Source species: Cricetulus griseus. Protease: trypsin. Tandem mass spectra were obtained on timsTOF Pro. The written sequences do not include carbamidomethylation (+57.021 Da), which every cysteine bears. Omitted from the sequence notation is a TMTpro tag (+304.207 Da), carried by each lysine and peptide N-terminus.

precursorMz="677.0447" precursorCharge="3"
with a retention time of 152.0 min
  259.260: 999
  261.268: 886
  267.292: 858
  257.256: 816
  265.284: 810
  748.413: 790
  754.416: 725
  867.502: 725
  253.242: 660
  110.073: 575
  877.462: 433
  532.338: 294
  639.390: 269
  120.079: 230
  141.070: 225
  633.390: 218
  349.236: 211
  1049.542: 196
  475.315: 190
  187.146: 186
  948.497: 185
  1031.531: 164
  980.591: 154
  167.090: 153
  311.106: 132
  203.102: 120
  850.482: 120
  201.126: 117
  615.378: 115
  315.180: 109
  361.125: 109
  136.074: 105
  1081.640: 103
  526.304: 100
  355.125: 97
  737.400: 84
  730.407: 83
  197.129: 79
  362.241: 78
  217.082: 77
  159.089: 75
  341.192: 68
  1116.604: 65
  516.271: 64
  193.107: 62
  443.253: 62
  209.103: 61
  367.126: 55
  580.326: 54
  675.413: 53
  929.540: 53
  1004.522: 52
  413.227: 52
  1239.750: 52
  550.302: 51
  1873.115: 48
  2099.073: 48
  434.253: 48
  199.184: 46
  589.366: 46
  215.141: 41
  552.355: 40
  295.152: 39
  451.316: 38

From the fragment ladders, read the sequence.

Precursor record: m/z 677.0447 | charge 3+ | neutral mass 2028.112 Da.

y series, read from the C-terminus, beginning at water plus a proton (19.018):
y ion 413.227: +394.209 = a stretch of undetermined residues
y ion 526.304: +113.077 = L/I
y ion 639.390: +113.086 = L/I
y ion 754.416: +115.026 = D
y ion 867.502: +113.086 = L/I
y ion 980.591: +113.089 = L/I
y ion 1081.640: +101.049 = T
Delta mass, final y ion to intact peptide (MH+): 947.48 = a stretch of undetermined residues

From a start of one proton (1.007), the b ions read from the N-terminal end:
b1 362.241: +361.234 = G with the terminal +304.21
b2 475.315: +113.074 = L/I
b3 532.338: +57.023 = G
b4 633.390: +101.052 = T
b5 748.413: +115.023 = D
b6 877.462: +129.049 = E
b7 948.497: +71.035 = A
b8 1049.542: +101.045 = T

Putting the steps together: GLGTDEATLLDLL<394.209>. This is not a full sequence. Read L as L or I.

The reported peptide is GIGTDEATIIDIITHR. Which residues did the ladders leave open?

394.209: THR, 394.208 by calculation
Calculated mass 2028.118 Da; observed 2028.112 Da.

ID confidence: firm, 99%
Fragment matches: 110.073 [imm(H)], 217.082 [TD internal], 295.152 [y2-NH3], 362.241 [b1], 413.227 [y3], 434.253 [y7 2+], 475.315 [b2], 526.304 [y4], 532.338 [b3], 615.378 [b4-H2O], 633.390 [b4], 639.390 [y5], 730.407 [b5-H2O], 737.400 [y6-NH3], 748.413 [b5], 754.416 [y6], 850.482 [y7-NH3], 867.502 [y7], 877.462 [b6], 948.497 [b7], 980.591 [y8], 1031.531 [b8-H2O], 1049.542 [b8], 1081.640 [y9]